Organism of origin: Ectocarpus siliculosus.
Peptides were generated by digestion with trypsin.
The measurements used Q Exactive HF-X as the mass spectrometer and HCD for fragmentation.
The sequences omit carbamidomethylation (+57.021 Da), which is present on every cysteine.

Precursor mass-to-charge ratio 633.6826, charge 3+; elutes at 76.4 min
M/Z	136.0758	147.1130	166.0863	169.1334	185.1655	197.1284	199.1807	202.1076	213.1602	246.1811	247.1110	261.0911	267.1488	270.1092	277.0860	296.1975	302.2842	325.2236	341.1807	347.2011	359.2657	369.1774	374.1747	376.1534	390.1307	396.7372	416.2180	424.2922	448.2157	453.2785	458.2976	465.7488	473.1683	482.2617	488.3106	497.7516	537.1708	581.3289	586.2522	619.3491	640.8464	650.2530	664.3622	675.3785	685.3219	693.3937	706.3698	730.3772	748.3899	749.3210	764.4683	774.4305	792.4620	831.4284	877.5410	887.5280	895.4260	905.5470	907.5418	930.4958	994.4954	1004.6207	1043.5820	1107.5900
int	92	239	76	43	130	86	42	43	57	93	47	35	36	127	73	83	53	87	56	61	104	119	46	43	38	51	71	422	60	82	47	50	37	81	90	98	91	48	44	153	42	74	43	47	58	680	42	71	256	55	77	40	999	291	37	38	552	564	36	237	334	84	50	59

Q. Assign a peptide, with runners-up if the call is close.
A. KPVVPGDVLVM[Oxidation]EMELVK (almost certain)

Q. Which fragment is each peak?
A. [(792.4620, "b8"), (693.3937, "b7"), (905.5470, "b9"), (895.4260, "y7"), (424.2922, "b4"), (994.4954, "y8"), (831.4284, "y7-CH4SO"), (748.3899, "y6"), (147.1130, "y1"), (930.4958, "y8-CH4SO"), (619.3491, "y5"), (185.1655, "internal VL-CO"), (270.1092, "internal PGD"), (369.1774, "internal VPGD"), (359.2657, "y3"), (497.7516, "y8++"), (246.1811, "y2"), (537.1708, "internal M[Oxidation]EME"), (488.3106, "y4"), (325.2236, "b3"), (197.1284, "internal PV"), (1004.6207, "b10"), (296.1975, "internal PVV"), (453.2785, "b9++"), (482.2617, "internal PGDVL"), (764.4683, "a8"), (277.0860, "internal M[Oxidation]E"), (730.3772, "y6-H2O"), (416.2180, "y7-CH4SO++"), (347.2011, "b7++"), (448.2157, "y7++"), (1107.5900, "y9"), (213.1602, "internal VL"), (396.7372, "b8++"), (465.7488, "y8-CH4SO++"), (1043.5820, "y9-CH4SO"), (581.3289, "internal PGDVLV"), (675.3785, "b7-H2O"), (247.1110, "internal VM[Oxidation]"), (374.1747, "internal MEL"), (376.1534, "internal VM[Oxidation]E"), (169.1334, "internal PV-CO"), (706.3698, "b13++"), (640.8464, "b12++"), (887.5280, "b9-H2O"), (390.1307, "internal EME"), (261.0911, "internal EM")]

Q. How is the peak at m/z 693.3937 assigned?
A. m/z 693.3937 represents b7, namely the first 7 residues (KPVVPGD), charge 1+.

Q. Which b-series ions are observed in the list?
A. b3, b4, b7, b8, b9, b10, b12 and b13.

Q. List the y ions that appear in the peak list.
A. y1, y2, y3, y4, y5, y6, y7, y8 and y9.